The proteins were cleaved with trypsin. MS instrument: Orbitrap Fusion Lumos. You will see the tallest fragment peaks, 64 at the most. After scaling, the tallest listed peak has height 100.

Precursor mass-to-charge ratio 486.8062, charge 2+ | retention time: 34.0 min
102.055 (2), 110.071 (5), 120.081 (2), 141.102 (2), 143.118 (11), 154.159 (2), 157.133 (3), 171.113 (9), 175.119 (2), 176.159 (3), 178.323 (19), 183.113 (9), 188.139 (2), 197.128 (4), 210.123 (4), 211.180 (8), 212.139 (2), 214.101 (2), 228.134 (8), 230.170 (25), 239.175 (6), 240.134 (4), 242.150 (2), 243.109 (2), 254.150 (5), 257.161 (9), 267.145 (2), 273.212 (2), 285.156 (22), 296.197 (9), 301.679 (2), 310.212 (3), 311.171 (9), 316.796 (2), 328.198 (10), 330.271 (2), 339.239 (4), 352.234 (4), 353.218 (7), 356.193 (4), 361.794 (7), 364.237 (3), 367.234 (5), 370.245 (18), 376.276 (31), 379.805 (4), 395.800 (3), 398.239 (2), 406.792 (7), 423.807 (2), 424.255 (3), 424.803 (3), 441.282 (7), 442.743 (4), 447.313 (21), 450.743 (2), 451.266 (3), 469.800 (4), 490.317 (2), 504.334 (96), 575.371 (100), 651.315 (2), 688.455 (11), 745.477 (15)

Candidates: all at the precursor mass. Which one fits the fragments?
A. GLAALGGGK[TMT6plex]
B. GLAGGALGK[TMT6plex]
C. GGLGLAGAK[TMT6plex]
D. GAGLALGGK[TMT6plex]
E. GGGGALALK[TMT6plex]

C

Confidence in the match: high, 99%
Explained peaks: GL-CO internal (143.118); GL internal (171.113); b3-H2O (210.123); b3 (228.134); whole tag (230.170); GLA internal (242.150); a4 (257.161); b4-H2O (267.145); b4 (285.156); a5 (370.245); y1 (376.276); b5 (398.239); y2 (447.313); b6-H2O (451.266); y3 (504.334); y4 (575.371); y5 (688.455); y6 (745.477)